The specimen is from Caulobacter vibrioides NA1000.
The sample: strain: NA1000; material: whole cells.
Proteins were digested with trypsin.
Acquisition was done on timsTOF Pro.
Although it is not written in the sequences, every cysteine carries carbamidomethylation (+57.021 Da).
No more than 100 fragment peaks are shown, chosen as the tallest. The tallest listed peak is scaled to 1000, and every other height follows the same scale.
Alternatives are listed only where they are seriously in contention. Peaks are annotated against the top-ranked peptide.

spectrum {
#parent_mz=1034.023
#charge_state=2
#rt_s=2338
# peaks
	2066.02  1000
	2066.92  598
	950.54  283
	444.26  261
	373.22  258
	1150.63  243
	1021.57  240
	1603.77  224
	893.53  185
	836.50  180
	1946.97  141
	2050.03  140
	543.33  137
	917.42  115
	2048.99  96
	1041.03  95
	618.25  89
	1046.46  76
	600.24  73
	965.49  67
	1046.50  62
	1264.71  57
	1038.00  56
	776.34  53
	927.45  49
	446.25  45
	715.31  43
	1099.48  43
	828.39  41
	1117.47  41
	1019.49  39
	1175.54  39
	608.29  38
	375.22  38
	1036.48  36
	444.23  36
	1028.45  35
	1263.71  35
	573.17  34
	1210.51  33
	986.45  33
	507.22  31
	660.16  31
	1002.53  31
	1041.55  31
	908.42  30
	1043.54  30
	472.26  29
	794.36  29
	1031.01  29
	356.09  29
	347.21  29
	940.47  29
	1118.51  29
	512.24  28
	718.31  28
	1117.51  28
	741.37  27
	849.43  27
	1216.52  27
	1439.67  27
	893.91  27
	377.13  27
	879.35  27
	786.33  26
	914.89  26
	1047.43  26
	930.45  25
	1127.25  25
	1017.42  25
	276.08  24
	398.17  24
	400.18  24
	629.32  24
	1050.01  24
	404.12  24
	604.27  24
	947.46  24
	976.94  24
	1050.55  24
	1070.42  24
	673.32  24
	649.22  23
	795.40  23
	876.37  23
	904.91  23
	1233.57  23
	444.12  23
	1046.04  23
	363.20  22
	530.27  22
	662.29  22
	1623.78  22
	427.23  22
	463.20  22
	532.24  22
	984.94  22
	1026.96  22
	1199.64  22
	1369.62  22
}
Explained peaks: y(3) at 373.22 | y(4) at 444.26 | y(5) at 543.33 | y(8) at 836.50 | y(9) at 893.53 | y(10) at 950.54 | y(11) at 1021.57 | y(12) at 1150.63 | y(13) at 1263.71 | b(5) at 618.25 | b(7) at 917.42 | b(8) at 1046.46 | b(9) at 1117.51 | b(15) at 1623.78 | y(4)-NH3 at 427.23 | b(5)-H2O at 600.24 | b(6)-H2O at 786.33 | b(8)-H2O at 1028.45 | b(9)-H2O at 1099.48 | internal-DCQ at 404.12 | b(9) M+1 at 1118.51
Candidate peptides: {"TLDCQWIEAGGPPVVAPTR": 0.99}
Mods: only the fixed ones; Theoretical neutral mass: 2066.0255 Da; Cleavages seen: 10 of 18; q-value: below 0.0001; Residues the ladder does not order: T1-Q5, P12-V14, P17-R19